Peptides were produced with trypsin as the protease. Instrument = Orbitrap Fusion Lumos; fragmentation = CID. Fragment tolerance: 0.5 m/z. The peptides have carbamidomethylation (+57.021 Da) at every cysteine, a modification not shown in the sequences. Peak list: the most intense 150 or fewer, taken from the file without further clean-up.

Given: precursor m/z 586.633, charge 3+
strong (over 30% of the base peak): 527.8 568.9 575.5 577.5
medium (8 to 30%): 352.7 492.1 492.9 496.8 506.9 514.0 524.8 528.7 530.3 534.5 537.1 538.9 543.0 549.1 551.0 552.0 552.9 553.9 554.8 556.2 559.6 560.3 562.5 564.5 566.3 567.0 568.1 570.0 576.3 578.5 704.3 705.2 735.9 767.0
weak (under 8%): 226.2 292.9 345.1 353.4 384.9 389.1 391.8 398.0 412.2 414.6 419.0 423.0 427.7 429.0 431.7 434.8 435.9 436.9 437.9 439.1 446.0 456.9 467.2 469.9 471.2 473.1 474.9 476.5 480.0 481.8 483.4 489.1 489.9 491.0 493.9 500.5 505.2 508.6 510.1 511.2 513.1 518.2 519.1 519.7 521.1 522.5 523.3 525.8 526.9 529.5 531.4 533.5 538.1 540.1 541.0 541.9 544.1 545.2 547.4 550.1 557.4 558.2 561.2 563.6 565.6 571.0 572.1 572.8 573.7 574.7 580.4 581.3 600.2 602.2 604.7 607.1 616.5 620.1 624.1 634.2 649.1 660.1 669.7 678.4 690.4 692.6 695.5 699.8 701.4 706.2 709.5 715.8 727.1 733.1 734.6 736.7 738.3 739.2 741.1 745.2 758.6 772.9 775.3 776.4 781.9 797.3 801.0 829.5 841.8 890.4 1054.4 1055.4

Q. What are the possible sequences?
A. KPHYDINDAPALFEK
Confidence in the match: fairly high
Lower-ranked matches: none

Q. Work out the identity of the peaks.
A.
b2 226.2
y6^2+ or b9^3+ 352.7
b8^2+ 492.1
b9^2+ 527.8
y10^2+ 559.6
y6 704.3
y6 13C 705.2
y13^2+ 767.0
y8 890.4
b9 1054.4
b9 13C 1055.4

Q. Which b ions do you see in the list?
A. b2, b8 and b9.

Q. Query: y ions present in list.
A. y6, y8, y10 and y13.

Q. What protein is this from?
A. Cathepsin propeptide inhibitor domain-containing protein (PIBRA_LOCUS192, A0A9P0SJ69, Pieris brassicae), residues 21 to 35 (shared; other genes: 2).

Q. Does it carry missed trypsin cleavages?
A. No, none.